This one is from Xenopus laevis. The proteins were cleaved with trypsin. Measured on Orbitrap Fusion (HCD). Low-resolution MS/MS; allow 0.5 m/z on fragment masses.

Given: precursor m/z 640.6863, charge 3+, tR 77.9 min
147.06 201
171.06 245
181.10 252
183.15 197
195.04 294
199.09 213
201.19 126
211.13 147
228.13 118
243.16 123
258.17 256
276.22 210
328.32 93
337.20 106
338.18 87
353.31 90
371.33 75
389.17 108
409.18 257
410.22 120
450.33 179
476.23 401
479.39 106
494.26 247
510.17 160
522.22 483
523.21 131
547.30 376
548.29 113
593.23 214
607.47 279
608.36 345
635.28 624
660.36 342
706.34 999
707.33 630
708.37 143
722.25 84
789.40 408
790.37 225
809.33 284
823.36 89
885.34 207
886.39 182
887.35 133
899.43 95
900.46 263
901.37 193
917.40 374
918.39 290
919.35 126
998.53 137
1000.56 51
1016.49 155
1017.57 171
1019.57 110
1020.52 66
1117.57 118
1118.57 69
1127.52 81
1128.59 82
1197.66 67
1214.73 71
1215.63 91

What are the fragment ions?
y(1): 147.06
y(3): 389.17
y(4): 476.23
y(5): 547.30
y(6): 660.36
y(7): 789.40
y(8): 917.40
y(9): 1016.49
y(10): 1117.57
y(11): 1214.73
b(2): 195.04
b(4): 409.18
b(5): 522.22
b(6): 635.28
b(7): 706.34
y(3)-H2O: 371.33
y(8)-H2O: 899.43
y(8)-NH3: 900.46
y(9)-H2O: 998.53
y(11)-NH3: 1197.66
a(5): 494.26
b(5)+i: 523.21
y(5)+i: 548.29
y(7)+i: 790.37
y(8)-NH3+i: 901.37
y(10)+i: 1118.57

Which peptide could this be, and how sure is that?
1) GHVDILAPTVQELASLEK	99%

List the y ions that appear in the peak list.
y1, y3, y4, y5, y6, y7, y8, y9, y10 and y11.

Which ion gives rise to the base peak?
m/z 706.34: b(7), the first 7 residues (GHVDILA), charge 1+.